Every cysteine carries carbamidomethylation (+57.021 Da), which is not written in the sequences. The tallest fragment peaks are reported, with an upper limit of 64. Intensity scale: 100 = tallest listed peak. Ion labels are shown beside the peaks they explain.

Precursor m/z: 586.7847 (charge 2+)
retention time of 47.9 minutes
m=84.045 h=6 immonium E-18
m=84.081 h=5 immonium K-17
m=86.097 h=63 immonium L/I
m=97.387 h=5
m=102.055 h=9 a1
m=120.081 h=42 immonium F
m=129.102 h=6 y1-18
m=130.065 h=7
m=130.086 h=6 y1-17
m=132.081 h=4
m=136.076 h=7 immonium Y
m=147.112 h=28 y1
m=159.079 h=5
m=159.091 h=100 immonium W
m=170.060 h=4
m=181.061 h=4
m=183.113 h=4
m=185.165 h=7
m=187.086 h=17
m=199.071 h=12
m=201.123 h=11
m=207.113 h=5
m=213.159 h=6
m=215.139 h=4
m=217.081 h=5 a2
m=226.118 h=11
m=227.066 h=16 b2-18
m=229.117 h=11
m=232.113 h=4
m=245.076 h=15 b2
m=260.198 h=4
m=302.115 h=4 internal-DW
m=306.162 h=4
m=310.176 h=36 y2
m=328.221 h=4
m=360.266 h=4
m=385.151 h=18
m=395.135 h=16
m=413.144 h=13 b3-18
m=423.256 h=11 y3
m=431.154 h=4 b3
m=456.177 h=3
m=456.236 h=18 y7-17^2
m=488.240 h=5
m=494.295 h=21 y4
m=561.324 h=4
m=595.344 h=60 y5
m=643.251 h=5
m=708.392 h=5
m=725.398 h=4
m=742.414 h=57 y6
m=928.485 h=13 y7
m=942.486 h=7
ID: EDWFTALYK
Est. probability: 99%
Chemical formula: C57H77N11O16; Precursor mass error: -0.1 ppm; Backbone bonds with an ion: 7 of 8; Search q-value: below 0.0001; Protein match: Cyclin-Q (NEZAVI_LOCUS8842, A0A9P0HCF8); Measured neutral mass: 1171.555 Da; Order taken from the database: E1-D2

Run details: The material is from Nezara viridula. The sample: material: salivary glands; sex and stage: mature female; extract: soluble protein extract, trypsin digest. The digesting enzyme was trypsin. These spectra were measured on Q Exactive Plus.